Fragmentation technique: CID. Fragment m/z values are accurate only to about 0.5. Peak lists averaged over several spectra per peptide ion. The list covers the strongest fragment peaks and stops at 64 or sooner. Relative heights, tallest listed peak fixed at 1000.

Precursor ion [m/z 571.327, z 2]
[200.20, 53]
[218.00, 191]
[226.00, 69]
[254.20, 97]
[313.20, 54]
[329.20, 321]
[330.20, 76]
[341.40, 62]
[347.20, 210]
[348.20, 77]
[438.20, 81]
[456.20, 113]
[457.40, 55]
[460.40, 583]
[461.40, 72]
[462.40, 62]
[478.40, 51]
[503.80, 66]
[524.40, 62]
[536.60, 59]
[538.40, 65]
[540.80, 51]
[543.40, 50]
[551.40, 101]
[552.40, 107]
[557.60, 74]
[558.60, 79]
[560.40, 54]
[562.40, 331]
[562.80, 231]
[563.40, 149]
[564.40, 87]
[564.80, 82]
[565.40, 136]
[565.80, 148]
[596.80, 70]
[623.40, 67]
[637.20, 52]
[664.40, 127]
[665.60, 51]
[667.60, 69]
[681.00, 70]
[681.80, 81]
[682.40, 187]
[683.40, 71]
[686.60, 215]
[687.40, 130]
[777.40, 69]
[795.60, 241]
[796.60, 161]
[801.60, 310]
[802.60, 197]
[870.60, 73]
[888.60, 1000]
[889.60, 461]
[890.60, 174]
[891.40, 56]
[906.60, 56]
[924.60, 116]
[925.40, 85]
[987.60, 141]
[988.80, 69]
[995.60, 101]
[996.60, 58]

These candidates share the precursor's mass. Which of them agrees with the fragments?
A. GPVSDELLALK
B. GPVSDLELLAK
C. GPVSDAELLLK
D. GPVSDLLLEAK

Answer: D

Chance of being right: 0.99
Assignments: 200.20 [y2-H2O], 218.00 [y2], 254.20 [b3], 313.20 [a4], 329.20 [y3-H2O], 341.40 [b4], 347.20 [y3], 438.20 [b5-H2O], 456.20 [b5], 460.40 [y4], 461.40 [y4+i], 551.40 [b6-H2O], 562.40 [p-H2O²⁺], 664.40 [b7-H2O], 665.60 [b7-H2O+i], 682.40 [b7], 683.40 [b7+i], 686.60 [y6], 777.40 [b8-H2O], 795.60 [b8], 801.60 [y7], 802.60 [y7+i], 870.60 [y8-H2O], 888.60 [y8], 889.60 [y8+i], 906.60 [b9-H2O], 924.60 [b9], 925.40 [b9+i], 987.60 [y9], 995.60 [b10], 996.60 [b10+i]